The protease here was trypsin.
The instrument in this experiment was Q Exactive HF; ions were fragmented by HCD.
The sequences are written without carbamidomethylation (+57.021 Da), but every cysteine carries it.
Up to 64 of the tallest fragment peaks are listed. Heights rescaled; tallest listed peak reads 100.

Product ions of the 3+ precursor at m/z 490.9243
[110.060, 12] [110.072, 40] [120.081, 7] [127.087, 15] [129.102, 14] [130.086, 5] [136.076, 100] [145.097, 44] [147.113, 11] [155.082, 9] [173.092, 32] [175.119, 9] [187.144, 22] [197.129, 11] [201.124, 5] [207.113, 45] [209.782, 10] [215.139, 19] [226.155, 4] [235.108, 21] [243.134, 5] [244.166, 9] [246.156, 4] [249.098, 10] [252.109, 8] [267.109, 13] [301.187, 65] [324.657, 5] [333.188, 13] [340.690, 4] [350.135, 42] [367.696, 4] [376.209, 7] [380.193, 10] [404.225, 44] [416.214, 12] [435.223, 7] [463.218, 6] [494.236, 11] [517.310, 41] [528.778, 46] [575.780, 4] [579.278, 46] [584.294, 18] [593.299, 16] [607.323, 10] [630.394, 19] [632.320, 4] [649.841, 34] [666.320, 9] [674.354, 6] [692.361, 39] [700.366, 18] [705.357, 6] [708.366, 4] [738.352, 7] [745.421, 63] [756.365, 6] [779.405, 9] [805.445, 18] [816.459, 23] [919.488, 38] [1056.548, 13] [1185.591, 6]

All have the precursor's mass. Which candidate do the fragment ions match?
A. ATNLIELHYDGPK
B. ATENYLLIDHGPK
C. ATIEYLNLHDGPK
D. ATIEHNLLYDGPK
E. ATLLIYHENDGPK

ATIEHNLLYDGPK, labeled D. Matching the b and y ions to the spectrum gives 8 for A, 6 for B, 11 for C, 17 for D and 9 for E.

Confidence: near certain, 99%
Peak identities: {"imm(Y)": 136.076, "y_3": 301.187, "y_5": 579.278, "y_9^2": 528.778, "a_2": 145.097, "imm(H)": 110.072, "y_6": 692.361, "y_8": 919.488, "y_11^2": 649.841, "b_2": 173.092, "TI-CO internal": 187.144, "TI internal": 215.139, "y_7": 805.445, "y_12^2": 700.366, "y_10-H2O^2": 584.294, "y_10^2": 593.299, "y_1-H2O": 129.102, "y_9": 1056.548, "EH internal": 267.109, "y_4": 416.214, "y_1": 147.113, "TI-H2O internal": 197.129, "IEHN internal": 494.236, "IEH internal": 380.193, "EH-H2O internal": 249.098, "y_2": 244.166, "b_6": 666.320, "b_2-H2O": 155.082, "b_7": 779.405, "HN internal": 252.109, "y_10": 1185.591, "y_6-H2O": 674.354, "IE internal": 243.134, "b_6-H2O^2": 324.657, "y_1-NH3": 130.086, "y_2-H2O": 226.155}